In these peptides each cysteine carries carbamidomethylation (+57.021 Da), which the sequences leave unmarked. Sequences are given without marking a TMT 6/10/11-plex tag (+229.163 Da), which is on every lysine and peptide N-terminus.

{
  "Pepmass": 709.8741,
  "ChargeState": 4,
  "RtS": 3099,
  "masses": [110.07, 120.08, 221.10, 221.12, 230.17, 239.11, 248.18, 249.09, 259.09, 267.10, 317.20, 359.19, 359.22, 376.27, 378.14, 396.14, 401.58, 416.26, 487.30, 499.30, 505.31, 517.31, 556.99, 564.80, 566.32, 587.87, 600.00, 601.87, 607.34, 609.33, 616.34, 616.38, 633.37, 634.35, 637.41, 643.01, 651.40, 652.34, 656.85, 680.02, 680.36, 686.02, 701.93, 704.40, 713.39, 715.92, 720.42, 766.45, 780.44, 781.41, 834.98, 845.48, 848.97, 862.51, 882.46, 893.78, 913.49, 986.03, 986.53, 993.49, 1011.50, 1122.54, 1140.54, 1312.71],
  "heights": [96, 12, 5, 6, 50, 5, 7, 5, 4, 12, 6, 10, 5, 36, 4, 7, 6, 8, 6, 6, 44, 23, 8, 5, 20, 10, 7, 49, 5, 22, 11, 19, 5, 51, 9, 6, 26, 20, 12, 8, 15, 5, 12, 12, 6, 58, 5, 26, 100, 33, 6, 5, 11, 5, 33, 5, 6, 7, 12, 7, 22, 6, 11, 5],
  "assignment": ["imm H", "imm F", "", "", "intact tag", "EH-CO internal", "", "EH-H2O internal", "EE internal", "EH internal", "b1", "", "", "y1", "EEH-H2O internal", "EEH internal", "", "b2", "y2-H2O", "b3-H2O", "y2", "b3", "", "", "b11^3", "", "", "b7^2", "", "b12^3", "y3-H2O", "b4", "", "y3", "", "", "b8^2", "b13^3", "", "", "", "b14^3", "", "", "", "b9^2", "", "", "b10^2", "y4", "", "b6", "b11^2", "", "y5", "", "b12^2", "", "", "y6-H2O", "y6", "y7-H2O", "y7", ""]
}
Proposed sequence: SVTVTQKVEEHEETFEEK, 0.99
Modified residues: only the fixed ones
Chemical formula: C116[13C]12H205N26[15N]3O42
Theoretical neutral mass: 2835.5111 Da
Intensity explained: 79%
Bonds covered: 16 of 17
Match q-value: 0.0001
Protein match: Neurofilament medium polypeptide (Nefm, P08553)
Taxon: Mus musculus

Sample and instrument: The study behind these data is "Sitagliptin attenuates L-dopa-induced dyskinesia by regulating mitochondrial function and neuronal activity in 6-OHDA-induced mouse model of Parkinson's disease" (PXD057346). The sample material stems from Mus musculus. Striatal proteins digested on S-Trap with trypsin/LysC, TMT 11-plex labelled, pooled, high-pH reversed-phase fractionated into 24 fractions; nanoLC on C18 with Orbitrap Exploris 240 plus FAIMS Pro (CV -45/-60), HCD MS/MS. Conditions of this sample: run type: fraction series; material: striatum; mixed conditions: vehicle + L-dopa and sitagliptin + L-dopa; fraction: fraction 01. The enzyme used for digestion was trypsin. Setup: Orbitrap Exploris 240, HCD.